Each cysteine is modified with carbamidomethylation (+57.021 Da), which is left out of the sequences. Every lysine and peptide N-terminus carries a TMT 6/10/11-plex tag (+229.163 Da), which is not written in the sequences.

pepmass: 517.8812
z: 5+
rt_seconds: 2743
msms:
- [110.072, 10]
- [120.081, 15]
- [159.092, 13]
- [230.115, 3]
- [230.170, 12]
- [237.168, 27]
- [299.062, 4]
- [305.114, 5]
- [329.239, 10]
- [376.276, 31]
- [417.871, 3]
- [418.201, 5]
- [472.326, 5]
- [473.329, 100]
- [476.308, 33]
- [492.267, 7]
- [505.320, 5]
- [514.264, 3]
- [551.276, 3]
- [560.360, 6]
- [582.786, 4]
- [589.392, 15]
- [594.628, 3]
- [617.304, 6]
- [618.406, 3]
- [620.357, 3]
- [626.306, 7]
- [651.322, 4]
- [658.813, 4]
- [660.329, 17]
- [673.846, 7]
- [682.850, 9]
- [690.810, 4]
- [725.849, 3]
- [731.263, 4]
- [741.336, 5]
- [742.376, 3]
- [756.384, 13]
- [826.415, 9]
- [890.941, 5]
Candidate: FN(deam)GGGHINHSIFWTNLSPK 0.95
Mods: deamidation on N2
Formula: C114[13C]8H179N29[15N]2O31
Calculated monoisotopic mass: 2584.3592 Da
Cleavages seen: 9 of 18
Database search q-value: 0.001
Protein: Superoxide dismutase [Mn], mitochondrial (Sod2, P07895)
Location: 90-108
Protein's organism: Rattus norvegicus
Annotated peaks: 110.07: H immonium | 120.08: F immonium | 159.09: W immonium | 230.17: whole tag | 237.17: y2²⁺ | 376.28: y1 | 417.87: b10³⁺ | 473.33: y2 | 492.27: b2 | 514.26: b8²⁺ | 560.36: y3 | 582.79: b9²⁺ | 617.30: b10-H2O²⁺ | 626.31: b10²⁺ | 673.85: b11-H2O²⁺ | 682.85: b11²⁺ | 756.38: b12²⁺ | 890.94: b14-H2O²⁺

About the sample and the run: The biological source of the sample is Rattus norvegicus. Proteolysis was carried out with trypsin. Setup: Q Exactive HF, HCD.